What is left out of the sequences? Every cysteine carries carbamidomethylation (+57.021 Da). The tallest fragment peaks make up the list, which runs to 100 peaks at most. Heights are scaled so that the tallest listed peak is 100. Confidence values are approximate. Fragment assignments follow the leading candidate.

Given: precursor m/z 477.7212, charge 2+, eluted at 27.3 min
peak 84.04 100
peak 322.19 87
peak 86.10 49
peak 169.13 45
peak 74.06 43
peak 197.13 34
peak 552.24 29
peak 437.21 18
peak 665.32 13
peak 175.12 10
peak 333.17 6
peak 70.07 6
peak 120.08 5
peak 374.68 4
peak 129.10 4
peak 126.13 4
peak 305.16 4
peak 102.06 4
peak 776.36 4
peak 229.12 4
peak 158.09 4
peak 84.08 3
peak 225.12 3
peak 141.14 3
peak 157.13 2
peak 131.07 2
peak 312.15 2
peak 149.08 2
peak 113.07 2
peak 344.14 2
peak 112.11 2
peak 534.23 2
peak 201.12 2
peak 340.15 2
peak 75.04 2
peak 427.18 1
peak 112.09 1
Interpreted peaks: y1 +R 175.12; y2 +F 322.19; y1-NH3 158.09; y2-NH3 305.16; y5-H2O(2+) 340.15; immonium E-H2O 84.04; immonium K-NH3 84.08; immonium E 102.06; immonium R-NH3 112.09; immonium F 120.08
Peptide: KEMDEFR - moderate
Precursor neutral mass: 953.428 Da

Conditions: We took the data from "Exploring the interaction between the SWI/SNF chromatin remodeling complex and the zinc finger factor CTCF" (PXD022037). The sample was prepared from Homo sapiens. Recorded for this sample: strain: WiT49; material: cell lysate immunoprecipitate; genotype: CTCF overexpression; treatment: anti-CTCF immunoprecipitation; lysate pretreatment: Benzonase. Proteolytic enzyme: trypsin. These are HCD spectra acquired on Q Exactive HF.